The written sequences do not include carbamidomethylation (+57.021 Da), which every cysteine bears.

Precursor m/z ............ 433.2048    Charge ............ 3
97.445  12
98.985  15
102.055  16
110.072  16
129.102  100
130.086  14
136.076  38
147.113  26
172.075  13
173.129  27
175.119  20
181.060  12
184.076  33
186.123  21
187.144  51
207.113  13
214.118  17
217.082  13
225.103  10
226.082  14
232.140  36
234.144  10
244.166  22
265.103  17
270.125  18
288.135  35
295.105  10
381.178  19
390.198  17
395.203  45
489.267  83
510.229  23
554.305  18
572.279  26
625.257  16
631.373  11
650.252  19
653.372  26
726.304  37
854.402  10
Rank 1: ENSLKTDDYGR 0.99
Monoisotopic mass: 1296.5946 Da
Backbone bonds with an ion: 7 of 10
Protein match: Spectrin alpha chain, non-erythrocytic 1 (Sptan1, P16546)
Position in protein: 1996-2006
Stretches of unproven order: E1-L4
Labelled peaks:
97.445  12 (n/a)
98.985  15 (n/a)
102.055  16 (a1)
110.072  16 (n/a)
129.102  100 (n/a)
130.086  14 (n/a)
136.076  38 (imm. Y)
147.113  26 (n/a)
172.075  13 (n/a)
173.129  27 (n/a)
175.119  20 (y1)
181.060  12 (n/a)
184.076  33 (n/a)
186.123  21 (n/a)
187.144  51 (n/a)
207.113  13 (n/a)
214.118  17 (n/a)
217.082  13 (n/a)
225.103  10 (n/a)
226.082  14 (b2-H2O)
232.140  36 (y2)
234.144  10 (n/a)
244.166  22 (n/a)
265.103  17 (n/a)
270.125  18 (n/a)
288.135  35 (n/a)
295.105  10 (n/a)
381.178  19 (n/a)
390.198  17 (n/a)
395.203  45 (y3)
489.267  83 (n/a)
510.229  23 (y4)
554.305  18 (n/a)
572.279  26 (n/a)
625.257  16 (y5)
631.373  11 (n/a)
650.252  19 (n/a)
653.372  26 (n/a)
726.304  37 (y6)
854.402  10 (y7)

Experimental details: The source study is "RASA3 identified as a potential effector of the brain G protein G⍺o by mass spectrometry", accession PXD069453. The sample originates from Mus musculus. Recorded for this sample: material: whole brain lysate immunoprecipitate; treatment: control IgG IP; extract: gel plug in-gel tryptic digest. Digest: trypsin. Acquisition: HCD on Q Exactive Plus.